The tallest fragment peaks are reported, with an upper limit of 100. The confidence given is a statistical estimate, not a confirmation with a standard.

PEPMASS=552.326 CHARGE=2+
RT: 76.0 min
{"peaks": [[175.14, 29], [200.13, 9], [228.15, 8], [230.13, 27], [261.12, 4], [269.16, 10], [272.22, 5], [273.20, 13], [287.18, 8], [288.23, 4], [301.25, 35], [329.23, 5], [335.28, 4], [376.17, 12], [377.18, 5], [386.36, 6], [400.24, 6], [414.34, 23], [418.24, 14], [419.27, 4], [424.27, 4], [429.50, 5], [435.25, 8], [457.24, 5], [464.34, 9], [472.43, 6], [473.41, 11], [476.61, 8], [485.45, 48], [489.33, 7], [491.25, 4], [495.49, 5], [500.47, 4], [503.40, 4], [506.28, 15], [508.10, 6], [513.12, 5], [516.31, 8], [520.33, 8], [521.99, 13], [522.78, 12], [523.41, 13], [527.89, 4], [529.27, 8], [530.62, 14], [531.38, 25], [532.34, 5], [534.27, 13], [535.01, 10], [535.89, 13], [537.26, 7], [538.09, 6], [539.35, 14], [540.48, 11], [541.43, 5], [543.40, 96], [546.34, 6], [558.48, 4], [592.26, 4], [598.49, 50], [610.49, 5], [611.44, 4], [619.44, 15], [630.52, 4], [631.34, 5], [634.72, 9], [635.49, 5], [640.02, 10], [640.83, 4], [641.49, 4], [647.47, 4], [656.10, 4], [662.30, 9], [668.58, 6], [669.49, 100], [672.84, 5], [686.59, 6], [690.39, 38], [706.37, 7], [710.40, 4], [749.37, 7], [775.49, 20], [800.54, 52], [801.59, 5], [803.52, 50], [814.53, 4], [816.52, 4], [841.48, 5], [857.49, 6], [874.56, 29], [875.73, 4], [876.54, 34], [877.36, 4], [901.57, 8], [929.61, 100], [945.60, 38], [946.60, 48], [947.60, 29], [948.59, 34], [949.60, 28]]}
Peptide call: [TMT6plex]-ALALAMER
Chance of being right: 99%
Other candidates: n/a
Mods: a TMT 6/10/11-plex tag on the N-terminus | Molecular formula: C45[13C]4H87N12[15N]O13S | Cleavages seen: 7 of 7 | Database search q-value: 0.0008 | From protein: Proteasome subunit beta type-6 (PSMB6, P28072) | Protein positions: 193-200 | Species: Homo sapiens | Stretches of unproven order: none
Fragment assignments:
y1	175.14
y3	435.25
y4	506.28
y5	619.44
y6	690.39
y7	803.52
b1	301.25
b2	414.34
b3	485.45
b4	598.49
b5	669.49
b6	800.54
b7	929.61
y2-NH3	287.18
y3-NH3	418.24
a1	273.20
a2	386.36
a5	641.49
a7	901.57
p-H2O(2+)	543.40
y3-NH3 M+1	419.27
b6 M+1	801.59

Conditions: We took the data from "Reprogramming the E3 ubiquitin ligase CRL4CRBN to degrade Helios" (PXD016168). The sample was obtained from Homo sapiens. Experimental condition: run type: fraction series; strain: Jurkat; material: cells; health: T-cell acute lymphoblastic leukemia cell line; time: 4 hours; tmt channels: vehicle (DMSO) x3, ALV1 1 µM, ALV2 1 µM; fraction: 23. Cleavage enzyme: trypsin. Measured on Orbitrap Fusion Lumos (CID). Fragment m/z values are accurate only to about 0.5.